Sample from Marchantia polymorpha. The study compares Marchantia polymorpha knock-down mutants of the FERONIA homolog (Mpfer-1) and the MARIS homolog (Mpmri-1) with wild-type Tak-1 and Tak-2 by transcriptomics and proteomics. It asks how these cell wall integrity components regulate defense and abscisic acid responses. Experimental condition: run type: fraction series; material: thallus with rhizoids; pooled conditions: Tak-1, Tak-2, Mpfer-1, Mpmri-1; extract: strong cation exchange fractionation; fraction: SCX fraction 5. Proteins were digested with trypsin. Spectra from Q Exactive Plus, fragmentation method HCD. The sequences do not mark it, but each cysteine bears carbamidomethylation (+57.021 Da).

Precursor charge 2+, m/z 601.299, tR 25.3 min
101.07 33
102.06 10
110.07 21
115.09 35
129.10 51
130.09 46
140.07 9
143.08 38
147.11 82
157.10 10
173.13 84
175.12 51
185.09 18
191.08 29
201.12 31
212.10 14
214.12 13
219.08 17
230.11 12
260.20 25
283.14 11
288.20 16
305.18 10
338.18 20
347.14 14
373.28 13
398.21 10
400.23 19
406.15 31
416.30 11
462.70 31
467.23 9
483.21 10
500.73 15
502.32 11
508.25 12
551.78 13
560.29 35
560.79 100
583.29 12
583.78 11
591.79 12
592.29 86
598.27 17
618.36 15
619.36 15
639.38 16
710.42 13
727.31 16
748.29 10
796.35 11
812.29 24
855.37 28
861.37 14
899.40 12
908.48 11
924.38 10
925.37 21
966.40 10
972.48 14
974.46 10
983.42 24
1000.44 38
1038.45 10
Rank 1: QTDM[+15.9949]AHELIK
Estimated probability: 99%
Lower-ranked matches: none in contention
Order not fixed by the main ion series: Q1-T2, D3-M4
Interpreted peaks: a1 (101.07) | immonium E (102.06) | immonium H (110.07) | y1-H2O (129.10) | y1-NH3 (130.09) | y1 (147.11) | b2-H2O (212.10) | b2 (230.11) | y2 (260.20) | y3 (373.28) | b7-H2O 2+ (406.15) | b8-H2O 2+ (462.70) | y4 (502.32) | precursor-H2O 2+ (592.29) | y5 (639.38) | y6 (710.42) | b7-NH3 (812.29) | y8-CH4SO (908.48) | b8-H2O (924.38) | b8-NH3 (925.37) | y8 (972.48) | b9-NH3 (1038.45)
Likely interfering peptide: M[+15.9949]AQQEMEYR/2 at m/z 601.25, with y1 (175.12) | b2 (219.08) | y2 (338.18) | b3 (347.14) | y3 (467.23) | y4 (598.27) | y5 (727.31) | y6 (855.37) | y7 (983.42)